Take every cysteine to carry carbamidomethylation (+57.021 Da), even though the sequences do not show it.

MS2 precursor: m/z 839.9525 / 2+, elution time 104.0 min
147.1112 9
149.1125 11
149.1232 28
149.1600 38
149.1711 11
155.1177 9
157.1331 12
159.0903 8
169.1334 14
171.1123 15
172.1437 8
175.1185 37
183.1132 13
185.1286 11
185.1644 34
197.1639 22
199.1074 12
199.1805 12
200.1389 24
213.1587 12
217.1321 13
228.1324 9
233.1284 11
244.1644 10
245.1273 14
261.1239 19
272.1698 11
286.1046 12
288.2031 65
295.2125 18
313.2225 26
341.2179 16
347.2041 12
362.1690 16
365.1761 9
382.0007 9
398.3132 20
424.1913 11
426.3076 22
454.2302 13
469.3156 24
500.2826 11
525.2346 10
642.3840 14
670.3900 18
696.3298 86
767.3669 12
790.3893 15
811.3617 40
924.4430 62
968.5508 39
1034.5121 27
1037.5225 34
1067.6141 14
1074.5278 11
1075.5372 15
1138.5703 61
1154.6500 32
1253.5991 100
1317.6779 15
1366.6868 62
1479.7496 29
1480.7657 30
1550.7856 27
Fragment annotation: y11 at 1253.5991, y6 at 696.3298, y8 at 924.4430, y12 at 1366.6868, y10 at 1138.5703, y7 at 811.3617, y1 at 175.1185, y9 at 1037.5225, y13 iso1 at 1480.7657, y13 at 1479.7496, y14 at 1550.7856, b3 at 313.2225, b2 at 200.1389, b4 at 426.3076, a4 at 398.3132, b3-H2O at 295.2125, b6 at 642.3840, b2-NH3 at 183.1132, y3 at 347.2041, int(AL-CO) at 157.1331, int(AL) at 185.1286, a2 at 172.1437
Candidate: KALIDTLLDGYETAR
Estimated probability: 99%
PTMs: none
Precursor error: -2.0 ppm
Share of listed intensity explained: 51%
Backbone bonds with an ion: 11 of 14
Neutral mass: 1677.890 Da

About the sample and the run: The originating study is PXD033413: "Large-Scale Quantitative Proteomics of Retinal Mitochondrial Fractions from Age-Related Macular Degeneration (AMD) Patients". Organism: Homo sapiens. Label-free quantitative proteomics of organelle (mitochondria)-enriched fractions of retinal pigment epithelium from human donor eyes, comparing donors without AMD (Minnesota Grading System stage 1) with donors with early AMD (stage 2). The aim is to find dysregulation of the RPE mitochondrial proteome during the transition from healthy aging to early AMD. The digesting enzyme was trypsin. The data come from Orbitrap Fusion Lumos.